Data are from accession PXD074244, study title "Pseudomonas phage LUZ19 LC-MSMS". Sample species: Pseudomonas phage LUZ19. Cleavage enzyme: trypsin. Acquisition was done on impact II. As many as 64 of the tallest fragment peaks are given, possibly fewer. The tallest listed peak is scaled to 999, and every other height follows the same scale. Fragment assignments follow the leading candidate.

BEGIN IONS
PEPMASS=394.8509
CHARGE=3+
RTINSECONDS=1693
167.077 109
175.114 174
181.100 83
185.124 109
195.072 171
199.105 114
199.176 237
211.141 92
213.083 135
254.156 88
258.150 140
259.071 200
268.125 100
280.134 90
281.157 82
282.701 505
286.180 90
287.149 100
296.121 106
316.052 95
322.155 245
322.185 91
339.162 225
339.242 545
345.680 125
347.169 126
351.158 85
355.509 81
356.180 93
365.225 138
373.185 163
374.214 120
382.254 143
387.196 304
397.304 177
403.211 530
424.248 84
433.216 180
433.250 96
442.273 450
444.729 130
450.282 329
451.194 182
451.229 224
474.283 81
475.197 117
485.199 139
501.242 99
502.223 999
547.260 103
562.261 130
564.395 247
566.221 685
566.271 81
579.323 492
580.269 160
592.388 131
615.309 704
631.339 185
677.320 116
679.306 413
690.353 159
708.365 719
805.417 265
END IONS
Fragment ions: [(259.071, "b2-H2O"), (281.157, "y4-H2O²⁺"), (345.680, "y5-H2O²⁺"), (403.211, "y6²⁺"), (433.216, "internal EFR"), (433.250, "y3-NH3"), (444.729, "y7-H2O²⁺"), (450.282, "y3"), (562.261, "internal EEFR"), (579.323, "y4"), (690.353, "y5-H2O"), (708.365, "y5"), (805.417, "y6")]
Proposed peptides: {"EM(ox)TPEEFRK": 0.98}
Elemental formula: C50H79N13O18S
Calculated mass: 1181.5387 Da
Precursor error: -6.6 ppm
Matched intensity: 25%
Backbone bonds with an ion: 4 of 8